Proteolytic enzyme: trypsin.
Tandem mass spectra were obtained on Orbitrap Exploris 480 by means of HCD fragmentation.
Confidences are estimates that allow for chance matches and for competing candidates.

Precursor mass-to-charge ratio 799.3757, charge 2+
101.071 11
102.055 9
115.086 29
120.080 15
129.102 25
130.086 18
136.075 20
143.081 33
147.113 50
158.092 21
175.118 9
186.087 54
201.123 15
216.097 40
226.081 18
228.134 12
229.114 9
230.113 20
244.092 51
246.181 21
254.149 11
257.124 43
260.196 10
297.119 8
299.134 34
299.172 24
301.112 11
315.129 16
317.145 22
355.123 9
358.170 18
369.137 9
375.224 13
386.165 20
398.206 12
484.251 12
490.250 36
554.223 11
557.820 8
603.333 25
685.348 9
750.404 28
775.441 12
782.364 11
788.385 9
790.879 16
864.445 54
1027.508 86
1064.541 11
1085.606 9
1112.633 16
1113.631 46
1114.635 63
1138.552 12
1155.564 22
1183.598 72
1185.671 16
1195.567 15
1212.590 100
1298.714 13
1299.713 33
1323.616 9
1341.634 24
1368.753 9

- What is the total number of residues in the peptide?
  Peptide length = 14 residues.

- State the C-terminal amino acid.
  Lysine, K.

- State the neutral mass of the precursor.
  A neutral mass of 1596.737 Da follows from (m/z − 1.00728) × 2.

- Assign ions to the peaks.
  Q immonium (101.071); E immonium (102.055); a2 (115.086); F immonium (120.080); y1-18 (129.102); y1-17 (130.086); Y immonium (136.075); b2 (143.081); y1 (147.113); internal AN-28 (158.092); internal AN (186.087); internal NE-28 (216.097); internal NE-18 (226.081); internal NE (244.092); y2 (246.181); b3 (257.124); internal ANE-18 (297.119); internal NEG (301.112); internal ANE (315.129); a4 (358.170); b4-17 (369.137); y3 (375.224); b4 (386.165); y4 (490.250); b6-17 (554.223); y5 (603.333); y6 (750.404); y7 (864.445); y8 (1027.508); y9 (1155.564); y10-17 (1195.567); y10 (1212.590); y11-18 (1323.616); y11 (1341.634)

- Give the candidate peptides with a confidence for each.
  AANEGQYNFLDEVK
Reliability: very strong, 99%
Competing matches: none close

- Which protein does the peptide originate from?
  Aminotransferase, class I/II (HMPREF2531_02295, A0A139LGH0, Bacteroides intestinalis), residues 336 to 349 (not unique: other genes encoding it, 4).

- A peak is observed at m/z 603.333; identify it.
  That peak, m/z 603.333, is y5: the last 5 residues (LDEVK), charge 1+.

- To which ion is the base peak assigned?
  m/z 1212.590 is assigned as y10, that is, the last 10 residues (GQYNFLDEVK), charge 1+.